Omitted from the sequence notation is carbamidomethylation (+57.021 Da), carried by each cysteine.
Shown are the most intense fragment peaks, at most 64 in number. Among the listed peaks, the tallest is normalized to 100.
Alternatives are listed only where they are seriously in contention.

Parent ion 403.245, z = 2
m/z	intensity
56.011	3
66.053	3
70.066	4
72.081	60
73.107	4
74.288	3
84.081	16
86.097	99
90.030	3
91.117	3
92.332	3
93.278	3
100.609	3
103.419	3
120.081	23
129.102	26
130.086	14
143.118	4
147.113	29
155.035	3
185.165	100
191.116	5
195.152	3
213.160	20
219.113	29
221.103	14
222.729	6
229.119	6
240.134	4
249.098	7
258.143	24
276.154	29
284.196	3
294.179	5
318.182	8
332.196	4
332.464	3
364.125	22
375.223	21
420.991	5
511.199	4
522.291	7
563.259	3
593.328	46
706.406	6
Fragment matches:
y1 147.11
y2 276.15
y3 375.22
y4 522.29
y5 593.33
y6 706.41
b2 213.16
b3 284.20
y1-H2O 129.10
y1-NH3 130.09
y2-H2O 258.14
a2 185.17
internal AF-CO 191.12
internal AF 219.11
internal VE 229.12
internal AFV 318.18
internal IAF 332.20
immonium V 72.08
immonium K-NH3 84.08
immonium L/I 86.10
immonium F 120.08
Candidates, best first: {"VIAFVEK": 0.95}
Modified residues: none | Calculated mass: 804.4745 Da | Explained intensity: 83%

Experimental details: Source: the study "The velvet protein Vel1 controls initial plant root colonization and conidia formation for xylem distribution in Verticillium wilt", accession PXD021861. The sample originates from Verticillium dahliae JR2. The study characterises the four velvet proteins of the plant-pathogenic fungus Verticillium dahliae (Vel1, Vel2, Vel3, Vos1) in development, secondary metabolism and tomato infection. For the proteomics part, GFP-tagged velvet proteins were affinity-purified from vegetative mycelium with GFP-Trap beads and compared with free GFP and wild-type controls to find interaction partners. Sample details: strain: JR2; material: mycelium; medium: potato dextrose medium; time: 72 h growth; extract: GFP-Trap affinity pull-down. Peptides were produced with trypsin as the protease. MS used: Q Exactive HF. Note that fragments of known charge are reported as if singly charged.